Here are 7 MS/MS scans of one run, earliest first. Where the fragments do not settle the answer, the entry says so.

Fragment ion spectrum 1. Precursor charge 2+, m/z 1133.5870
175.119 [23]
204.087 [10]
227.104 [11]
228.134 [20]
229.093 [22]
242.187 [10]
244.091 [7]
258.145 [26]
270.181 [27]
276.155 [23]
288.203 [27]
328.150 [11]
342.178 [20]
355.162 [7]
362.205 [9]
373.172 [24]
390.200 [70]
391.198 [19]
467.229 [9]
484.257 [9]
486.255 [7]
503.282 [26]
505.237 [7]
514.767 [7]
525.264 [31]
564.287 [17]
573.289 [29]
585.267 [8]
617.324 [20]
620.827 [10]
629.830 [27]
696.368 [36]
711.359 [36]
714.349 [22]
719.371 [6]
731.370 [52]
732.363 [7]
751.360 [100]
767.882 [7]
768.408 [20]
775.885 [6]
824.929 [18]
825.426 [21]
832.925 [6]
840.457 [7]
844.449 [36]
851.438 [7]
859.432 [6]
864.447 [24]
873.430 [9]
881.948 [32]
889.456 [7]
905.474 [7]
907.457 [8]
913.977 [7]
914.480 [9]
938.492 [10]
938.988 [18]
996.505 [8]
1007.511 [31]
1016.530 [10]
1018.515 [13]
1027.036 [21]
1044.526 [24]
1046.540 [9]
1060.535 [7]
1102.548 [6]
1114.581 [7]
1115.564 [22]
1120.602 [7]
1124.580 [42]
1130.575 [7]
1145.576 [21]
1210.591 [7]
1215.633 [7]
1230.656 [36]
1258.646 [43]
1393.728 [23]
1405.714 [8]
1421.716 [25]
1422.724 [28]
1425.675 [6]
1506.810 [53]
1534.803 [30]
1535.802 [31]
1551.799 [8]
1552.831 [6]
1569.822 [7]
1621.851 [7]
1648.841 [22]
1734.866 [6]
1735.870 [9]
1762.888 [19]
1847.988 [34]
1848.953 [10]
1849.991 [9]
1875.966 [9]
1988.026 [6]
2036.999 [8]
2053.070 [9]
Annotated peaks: 258.145 (y2-H2O+), 276.155 (y2+), 328.150 (internal PET), 342.178 (internal INN), 373.172 (y3-NH3+), 390.200 (y3+), 391.198 (internal YIN), 484.257 (internal PETR), 486.255 (y4-NH3+), 503.282 (y4+), 617.324 (y5+), 714.349 (y6-NH3+), 731.370 (y6+), 768.408 (b13++), 825.426 (b14++), 844.449 (y7+), 873.430 (b15-H2O++), 905.474 (y15-NH3++), 913.977 (y15++), 914.480 (y15++ iso1), 938.988 (b16++), 1007.511 (y8+), 1018.515 (y17-NH3++), 1027.036 (y17++), 1060.535 (b18++), 1120.602 (y9+), 1124.580 (p-H2O++), 1422.724 (b12+), 1535.802 (b13+), 1551.799 (y13-H2O+), 1569.822 (y13+), 2053.070 (y17+)
Proposed peptide: [Carbamyl]-AVPETRPNHTIYINNLNEK (confidence 0.80)

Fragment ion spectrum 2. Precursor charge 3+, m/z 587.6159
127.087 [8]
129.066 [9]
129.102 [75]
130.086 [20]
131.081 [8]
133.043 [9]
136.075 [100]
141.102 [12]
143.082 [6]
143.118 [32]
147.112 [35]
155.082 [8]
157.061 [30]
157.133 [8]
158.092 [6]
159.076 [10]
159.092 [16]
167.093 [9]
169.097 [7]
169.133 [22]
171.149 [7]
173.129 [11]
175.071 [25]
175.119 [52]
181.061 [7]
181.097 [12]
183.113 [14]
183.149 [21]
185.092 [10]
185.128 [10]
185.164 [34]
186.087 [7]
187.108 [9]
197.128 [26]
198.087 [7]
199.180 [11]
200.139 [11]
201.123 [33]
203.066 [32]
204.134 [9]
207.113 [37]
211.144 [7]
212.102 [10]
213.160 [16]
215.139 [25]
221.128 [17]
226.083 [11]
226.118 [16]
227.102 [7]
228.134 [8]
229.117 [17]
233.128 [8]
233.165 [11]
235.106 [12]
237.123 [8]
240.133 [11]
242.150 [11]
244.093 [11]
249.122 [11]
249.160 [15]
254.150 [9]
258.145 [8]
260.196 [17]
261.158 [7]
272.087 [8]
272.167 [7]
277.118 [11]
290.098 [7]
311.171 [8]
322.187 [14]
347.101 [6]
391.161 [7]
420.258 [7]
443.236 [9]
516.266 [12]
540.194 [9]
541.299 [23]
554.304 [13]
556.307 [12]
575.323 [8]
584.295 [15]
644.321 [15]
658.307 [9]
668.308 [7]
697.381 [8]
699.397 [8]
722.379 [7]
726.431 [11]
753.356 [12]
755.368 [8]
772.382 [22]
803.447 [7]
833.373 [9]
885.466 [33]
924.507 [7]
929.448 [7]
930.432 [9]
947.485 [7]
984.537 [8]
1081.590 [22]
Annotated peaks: 158.092 (y1-NH3+), 175.071 (a2+), 175.119 (y1+), 203.066 (b2+), 272.087 (b3-H2O+), 290.098 (b3+), 311.171 (internal NPV), 322.187 (y2+), 391.161 (internal FEN), 443.236 (y6++), 516.266 (y3+), 541.299 (y8++), 644.321 (y4+), 772.382 (y5+), 885.466 (y6+), 984.537 (y7+), 1081.590 (y8+)
Proposed peptide: SDSFENPVLQQH[Carbamidomethyl]FR (confidence 0.90)
Matched intensity: 21%
Backbone bonds with an ion: 10 of 13
Protein match: X-ray repair cross-complementing protein 6 (XRCC6, P12956)

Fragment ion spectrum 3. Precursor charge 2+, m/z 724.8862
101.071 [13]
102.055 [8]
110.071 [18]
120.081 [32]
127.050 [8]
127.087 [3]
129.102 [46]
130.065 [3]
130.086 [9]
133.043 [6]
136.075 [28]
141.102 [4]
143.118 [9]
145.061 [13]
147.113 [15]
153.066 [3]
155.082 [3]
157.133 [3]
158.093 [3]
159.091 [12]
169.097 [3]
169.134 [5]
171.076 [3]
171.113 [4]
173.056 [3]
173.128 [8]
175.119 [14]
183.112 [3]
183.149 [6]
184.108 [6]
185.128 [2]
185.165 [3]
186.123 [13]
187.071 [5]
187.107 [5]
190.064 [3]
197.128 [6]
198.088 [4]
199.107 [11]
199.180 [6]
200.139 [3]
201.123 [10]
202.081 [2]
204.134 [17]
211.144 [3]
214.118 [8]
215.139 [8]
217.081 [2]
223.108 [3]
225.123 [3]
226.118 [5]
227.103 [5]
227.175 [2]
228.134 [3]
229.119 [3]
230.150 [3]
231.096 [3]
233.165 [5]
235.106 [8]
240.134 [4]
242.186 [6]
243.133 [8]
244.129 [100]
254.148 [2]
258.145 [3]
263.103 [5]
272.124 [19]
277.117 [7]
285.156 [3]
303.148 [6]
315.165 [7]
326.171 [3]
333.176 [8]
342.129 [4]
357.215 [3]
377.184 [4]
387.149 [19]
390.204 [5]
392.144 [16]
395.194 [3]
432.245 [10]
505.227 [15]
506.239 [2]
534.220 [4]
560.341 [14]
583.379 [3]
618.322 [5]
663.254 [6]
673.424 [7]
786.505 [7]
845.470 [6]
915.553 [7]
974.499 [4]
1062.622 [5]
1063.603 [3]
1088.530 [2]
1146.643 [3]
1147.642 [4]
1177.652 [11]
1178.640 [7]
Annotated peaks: 102.055 (E immonium), 120.081 (F immonium), 129.102 (y1-H2O+), 130.086 (y1-NH3+), 145.061 (a1+), 147.113 (y1+), 173.056 (b1+), 186.123 (y2-H2O+), 187.107 (y2-NH3+), 204.134 (y2+), 244.129 (a2+), 272.124 (b2+), 315.165 (y3-H2O+), 333.176 (y3+), 357.215 (internal KVE), 387.149 (b3+), 390.204 (internal FEL), 392.144 (internal DFE), 432.245 (y4+), 505.227 (internal DFEL), 534.220 (b4+), 560.341 (y5+), 663.254 (b5+), 673.424 (y6+), 786.505 (y7+), 915.553 (y8+), 1062.622 (y9+), 1177.652 (y10+)
Proposed peptide: [Carbamidomethyl]-DVDFELIKVEGK (confidence 0.90)
Matched intensity: 53%
Backbone bonds with an ion: 11 of 11
Protein match: T-complex protein 1 subunit epsilon (CCT5, P48643)

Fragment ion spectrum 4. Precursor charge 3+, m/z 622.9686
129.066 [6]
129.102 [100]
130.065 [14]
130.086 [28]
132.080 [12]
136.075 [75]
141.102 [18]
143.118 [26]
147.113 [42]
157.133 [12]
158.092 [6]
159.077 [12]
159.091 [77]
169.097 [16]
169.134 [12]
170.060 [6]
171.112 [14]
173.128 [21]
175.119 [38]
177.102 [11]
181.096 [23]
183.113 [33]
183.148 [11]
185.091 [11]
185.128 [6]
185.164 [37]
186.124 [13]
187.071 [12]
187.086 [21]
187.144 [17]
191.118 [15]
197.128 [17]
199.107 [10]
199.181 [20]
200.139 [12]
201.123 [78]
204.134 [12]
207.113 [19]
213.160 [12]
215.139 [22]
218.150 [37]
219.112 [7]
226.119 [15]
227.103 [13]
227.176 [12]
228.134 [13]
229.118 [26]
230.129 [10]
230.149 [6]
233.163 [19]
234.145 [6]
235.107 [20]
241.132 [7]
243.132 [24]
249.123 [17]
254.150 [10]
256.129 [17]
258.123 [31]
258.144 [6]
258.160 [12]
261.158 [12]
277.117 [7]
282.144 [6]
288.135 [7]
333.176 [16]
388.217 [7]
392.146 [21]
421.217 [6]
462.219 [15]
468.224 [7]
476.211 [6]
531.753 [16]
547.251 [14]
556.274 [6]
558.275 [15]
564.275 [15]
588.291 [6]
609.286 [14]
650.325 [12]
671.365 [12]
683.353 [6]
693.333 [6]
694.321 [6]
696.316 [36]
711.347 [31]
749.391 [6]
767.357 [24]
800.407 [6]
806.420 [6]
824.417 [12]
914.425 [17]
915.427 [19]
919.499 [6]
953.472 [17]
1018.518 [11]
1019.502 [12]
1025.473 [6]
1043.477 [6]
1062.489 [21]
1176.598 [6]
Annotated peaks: 129.102 (y1-H2O+), 130.086 (y1-NH3+), 136.075 (Y immonium), 147.113 (y1+), 200.139 (y2-H2O+), 201.123 (y2-NH3+), 218.150 (y2+), 256.129 (b2-NH3+), 333.176 (y3+), 392.146 (internal FED), 462.219 (y4+), 476.211 (b4-NH3+), 547.251 (b5-NH3+), 564.275 (b5+), 609.286 (y5+), 683.353 (a6+), 693.333 (b6-H2O+), 694.321 (b6-NH3+), 696.316 (y6+), 711.347 (b6+), 767.357 (y7+), 806.420 (b7-H2O+), 914.425 (y8+), 915.427 (y8+ iso1), 953.472 (b8+)
Proposed peptide: [Carbamidomethyl]-SKGYAFIEFASFEDAK (confidence 0.65)

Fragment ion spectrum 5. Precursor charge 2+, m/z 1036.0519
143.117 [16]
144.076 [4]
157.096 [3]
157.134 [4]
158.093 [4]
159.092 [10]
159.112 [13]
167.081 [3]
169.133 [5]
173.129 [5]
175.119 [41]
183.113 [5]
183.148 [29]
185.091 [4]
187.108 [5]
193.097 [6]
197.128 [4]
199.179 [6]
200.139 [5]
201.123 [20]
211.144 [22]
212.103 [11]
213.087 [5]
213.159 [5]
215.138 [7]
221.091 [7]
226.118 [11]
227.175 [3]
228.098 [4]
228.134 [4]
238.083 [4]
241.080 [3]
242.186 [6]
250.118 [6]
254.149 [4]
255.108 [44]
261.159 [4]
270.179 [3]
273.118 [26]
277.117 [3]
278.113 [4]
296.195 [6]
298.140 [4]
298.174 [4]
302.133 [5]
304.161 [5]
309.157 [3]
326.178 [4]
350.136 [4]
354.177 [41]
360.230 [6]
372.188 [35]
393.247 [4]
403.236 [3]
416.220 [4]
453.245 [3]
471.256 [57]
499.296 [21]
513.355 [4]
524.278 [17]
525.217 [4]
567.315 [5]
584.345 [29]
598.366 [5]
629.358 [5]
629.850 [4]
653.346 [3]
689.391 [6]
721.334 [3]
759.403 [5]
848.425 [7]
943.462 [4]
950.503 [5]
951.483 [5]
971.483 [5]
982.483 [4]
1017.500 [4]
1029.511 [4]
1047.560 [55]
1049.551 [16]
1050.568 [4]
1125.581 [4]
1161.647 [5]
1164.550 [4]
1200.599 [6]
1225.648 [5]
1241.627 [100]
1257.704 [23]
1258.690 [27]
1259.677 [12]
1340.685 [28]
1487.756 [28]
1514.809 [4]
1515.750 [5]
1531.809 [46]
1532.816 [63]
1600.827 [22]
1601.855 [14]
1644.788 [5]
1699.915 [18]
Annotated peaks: 144.076 (a1+), 158.093 (y1-NH3+), 159.092 (W immonium), 169.133 (internal VP-CO), 173.129 (internal TV-CO), 175.119 (y1+), 183.113 (internal TV-H2O), 197.128 (internal VP), 201.123 (internal TV), 213.159 (internal VL), 226.118 (internal PQ), 255.108 (b2-H2O+), 261.159 (internal LF), 273.118 (b2+), 304.161 (y2+), 354.177 (b3-H2O+), 360.230 (internal VLF), 372.188 (b3+), 403.236 (y3+), 453.245 (b4-H2O+), 471.256 (b4+), 567.315 (b5-NH3+), 584.345 (b5+), 759.403 (y6+), 950.503 (y16++), 1241.627 (y10+), 1340.685 (y11+), 1487.756 (y12+), 1600.827 (y13+), 1699.915 (y14+)
Proposed peptide: [Carbamidomethyl]-NTVVLFVPQQEAWVVER (confidence 0.85)
Matched intensity: 48%
Backbone bonds with an ion: 11 of 16
Protein match: Stomatin-like protein 2, mitochondrial (STOML2, Q9UJZ1)

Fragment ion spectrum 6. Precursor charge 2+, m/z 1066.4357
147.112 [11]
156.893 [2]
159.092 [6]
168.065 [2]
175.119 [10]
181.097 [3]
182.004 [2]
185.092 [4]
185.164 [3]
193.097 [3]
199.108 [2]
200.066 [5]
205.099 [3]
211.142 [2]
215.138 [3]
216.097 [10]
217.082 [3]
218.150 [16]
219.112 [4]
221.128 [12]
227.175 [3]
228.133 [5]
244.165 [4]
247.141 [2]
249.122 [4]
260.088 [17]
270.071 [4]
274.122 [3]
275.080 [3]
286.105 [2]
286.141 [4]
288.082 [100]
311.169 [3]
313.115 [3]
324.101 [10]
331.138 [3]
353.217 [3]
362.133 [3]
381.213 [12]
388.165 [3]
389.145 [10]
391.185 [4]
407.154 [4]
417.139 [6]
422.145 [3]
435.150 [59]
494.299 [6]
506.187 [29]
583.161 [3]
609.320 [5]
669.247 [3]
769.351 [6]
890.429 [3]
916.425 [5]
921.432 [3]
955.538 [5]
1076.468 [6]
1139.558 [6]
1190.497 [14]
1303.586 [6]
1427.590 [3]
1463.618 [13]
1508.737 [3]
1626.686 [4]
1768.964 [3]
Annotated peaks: 147.112 (y1+), 218.150 (y2+), 219.112 (internal FA), 228.133 (internal LN), 260.088 (a2+), 270.071 (b2-H2O+), 274.122 (internal C[Carbamidomethyl]L), 275.080 (internal NC[Carbamidomethyl]), 288.082 (b2+), 324.101 (internal YC[Carbamidomethyl]), 381.213 (y3+), 388.165 (internal C[Carbamidomethyl]LN), 389.145 (internal C[Carbamidomethyl]DL), 407.154 (a3+), 417.139 (b3-H2O+), 435.150 (b3+), 494.299 (y4+), 506.187 (b4+), 583.161 (internal C[Carbamidomethyl]FC[Carbamidomethyl]D), 609.320 (y5+), 669.247 (b5+), 769.351 (y6+), 916.425 (y7+), 1076.468 (y8+), 1190.497 (y9+), 1303.586 (y10+), 1463.618 (y11+), 1626.686 (y12+)
Proposed peptide: [Carbamidomethyl]-DDFAYC[Carbamidomethyl]LNC[Carbamidomethyl]FC[Carbamidomethyl]DLYAK (confidence 0.75)

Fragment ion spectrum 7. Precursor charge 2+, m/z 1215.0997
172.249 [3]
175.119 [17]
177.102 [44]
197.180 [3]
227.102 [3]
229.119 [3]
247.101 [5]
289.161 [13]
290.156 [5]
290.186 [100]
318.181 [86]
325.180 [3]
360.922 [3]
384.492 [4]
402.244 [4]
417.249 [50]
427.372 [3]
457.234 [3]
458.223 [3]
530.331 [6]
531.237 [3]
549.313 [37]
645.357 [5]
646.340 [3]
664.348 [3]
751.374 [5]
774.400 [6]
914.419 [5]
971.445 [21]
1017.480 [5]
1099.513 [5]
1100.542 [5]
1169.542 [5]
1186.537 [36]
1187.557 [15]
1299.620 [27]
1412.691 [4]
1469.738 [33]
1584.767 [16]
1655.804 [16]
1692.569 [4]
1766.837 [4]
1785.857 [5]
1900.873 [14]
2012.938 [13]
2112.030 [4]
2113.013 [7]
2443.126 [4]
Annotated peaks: 175.119 (y1+), 177.102 (a1+), 229.119 (internal LD), 289.161 (y2+), 290.186 (a2+), 318.181 (b2+), 402.244 (y3+), 417.249 (b3+), 530.331 (b4+), 549.313 (y4+), 645.357 (b5+), 646.340 (y5-H2O+), 664.348 (y5+), 751.374 (y6+), 774.400 (b6+), 914.419 (y7+), 971.445 (y8+), 1017.480 (b9+), 1099.513 (y9+), 1169.542 (y10-NH3+), 1186.537 (y10+), 1299.620 (y11+), 1412.691 (y12+), 1469.738 (y13+), 1584.767 (y14+), 1655.804 (y15+), 1766.837 (y16-H2O+), 2012.938 (y18+), 2112.030 (y19+)
Proposed peptide: [Carbamidomethyl]-FLVLDEADGLLSQGYSDFINR (confidence 0.75)

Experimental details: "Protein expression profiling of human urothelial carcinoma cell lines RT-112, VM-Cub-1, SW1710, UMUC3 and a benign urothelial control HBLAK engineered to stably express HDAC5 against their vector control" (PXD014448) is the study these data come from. Species: Homo sapiens. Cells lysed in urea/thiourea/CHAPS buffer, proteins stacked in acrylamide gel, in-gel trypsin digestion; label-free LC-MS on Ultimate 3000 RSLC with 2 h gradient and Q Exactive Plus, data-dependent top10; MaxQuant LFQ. Sample conditions: strain: UM-UC-3; material: cultured cells; genotype: empty vector control; health: urothelial carcinoma; medium: DMEM GlutaMAX with 10% fetal calf serum. Protease: trypsin. Acquired with HCD fragmentation.